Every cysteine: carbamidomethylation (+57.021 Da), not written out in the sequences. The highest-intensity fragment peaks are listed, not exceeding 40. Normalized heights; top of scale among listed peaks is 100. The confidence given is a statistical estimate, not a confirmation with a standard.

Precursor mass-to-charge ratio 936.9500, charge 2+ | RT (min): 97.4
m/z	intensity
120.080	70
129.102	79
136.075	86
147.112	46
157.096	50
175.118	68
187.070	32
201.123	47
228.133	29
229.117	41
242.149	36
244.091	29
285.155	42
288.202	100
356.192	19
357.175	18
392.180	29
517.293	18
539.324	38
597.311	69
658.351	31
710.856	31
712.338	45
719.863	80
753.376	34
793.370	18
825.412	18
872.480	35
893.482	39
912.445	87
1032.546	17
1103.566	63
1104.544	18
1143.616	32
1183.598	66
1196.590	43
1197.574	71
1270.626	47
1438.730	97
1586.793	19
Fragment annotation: a1 at 129.102, imm(Y) at 136.075, b1 at 157.096, y1 at 175.118, internal IS at 201.123, internal LD at 229.117, y2 at 288.202, y5 at 597.311, y14-H2O++ at 710.856, y6 at 712.338, y14++ at 719.863, b15++ at 793.370, y7 at 825.412, y8 at 912.445, y11 at 1183.598, y12 at 1270.626, y14 at 1438.730
Likeliest peptide: (carb)-LYDPASGTISLDGHDIR (0.99)
Elemental formula: C80H125N23O29 | Monoisotopic mass: 1871.9014 Da | Explained intensity: 56% | Backbone bonds with an ion: 10 of 16 | Source protein: ATP-binding cassette sub-family B member 10, mitochondrial (ABCB10, Q9NRK6) | Protein positions: 543-559 | Taxon: Homo sapiens | Measured neutral mass: 1871.885 Da

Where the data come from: The sample was sourced from Homo sapiens. Conditions of this sample: run type: fraction series; strain: HEK293; material: cells; dose: 1 mg peptide; fraction: 01. Proteins were subjected to digestion with trypsin. MS/MS fragmentation: HCD.